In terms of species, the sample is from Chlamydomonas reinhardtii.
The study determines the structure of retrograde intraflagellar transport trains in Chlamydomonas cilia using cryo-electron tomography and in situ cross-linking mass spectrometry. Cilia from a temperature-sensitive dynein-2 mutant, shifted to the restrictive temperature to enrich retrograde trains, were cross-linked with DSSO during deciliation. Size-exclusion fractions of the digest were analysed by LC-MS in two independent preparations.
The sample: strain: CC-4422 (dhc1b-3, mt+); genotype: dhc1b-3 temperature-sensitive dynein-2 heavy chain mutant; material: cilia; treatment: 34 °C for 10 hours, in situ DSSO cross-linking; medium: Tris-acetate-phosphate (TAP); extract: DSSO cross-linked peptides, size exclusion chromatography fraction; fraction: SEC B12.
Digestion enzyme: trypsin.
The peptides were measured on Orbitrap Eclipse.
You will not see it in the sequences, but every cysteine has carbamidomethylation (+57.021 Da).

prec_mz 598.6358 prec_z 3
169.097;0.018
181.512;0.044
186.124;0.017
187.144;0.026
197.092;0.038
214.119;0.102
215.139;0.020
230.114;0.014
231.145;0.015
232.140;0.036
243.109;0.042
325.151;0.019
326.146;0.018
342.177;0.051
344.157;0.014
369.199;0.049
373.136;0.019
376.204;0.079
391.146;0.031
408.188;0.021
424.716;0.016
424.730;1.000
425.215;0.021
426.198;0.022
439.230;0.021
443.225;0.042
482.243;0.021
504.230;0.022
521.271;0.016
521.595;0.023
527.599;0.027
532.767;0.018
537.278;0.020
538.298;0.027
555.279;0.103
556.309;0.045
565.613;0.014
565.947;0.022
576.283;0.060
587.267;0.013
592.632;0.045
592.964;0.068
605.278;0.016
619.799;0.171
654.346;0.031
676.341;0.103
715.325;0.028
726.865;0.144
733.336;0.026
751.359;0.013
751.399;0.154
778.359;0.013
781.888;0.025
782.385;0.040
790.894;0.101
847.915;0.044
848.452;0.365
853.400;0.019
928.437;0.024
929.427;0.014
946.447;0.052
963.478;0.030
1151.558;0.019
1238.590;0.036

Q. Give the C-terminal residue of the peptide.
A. Arginine (R)

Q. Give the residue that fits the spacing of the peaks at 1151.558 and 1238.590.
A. The observed gap, 87.032, agrees with the residue mass of serine (S), 87.032.

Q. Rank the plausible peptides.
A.
  VNQTLSSTDPPVWHGR (very high)

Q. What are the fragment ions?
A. 186.124 (a2), 187.144 (internal TL-28), 197.092 (b2-17), 214.119 (b2), 215.139 (internal TL), 230.114 (internal QT), 232.140 (y2), 243.109 (internal NQ), 325.151 (b3-17), 326.146 (internal NQT-18), 342.177 (b3), 344.157 (internal NQT), 369.199 (y3), 376.204 (y6^2), 391.146 (internal SSTD), 424.730 (y7^2), 425.215 (b4-18), 426.198 (b4-17), 443.225 (b4), 482.243 (y8^2), 527.599 (y14^3), 532.767 (y9^2), 538.298 (b5-18), 555.279 (y4), 556.309 (b5), 565.613 (y15^3), 565.947 (y15^3 13C), 576.283 (y10^2), 592.632 (precursor-18^3), 592.964 (precursor-17^3), 619.799 (y11^2), 654.346 (y5), 676.341 (y12^2), 726.865 (y13^2), 751.399 (y6), 781.888 (b14^2), 782.385 (y14-17^2), 790.894 (y14^2), 847.915 (y15^2), 848.452 (y7), 928.437 (b9-18), 929.427 (b9-17), 946.447 (b9), 963.478 (y8), 1151.558 (y10), 1238.590 (y11)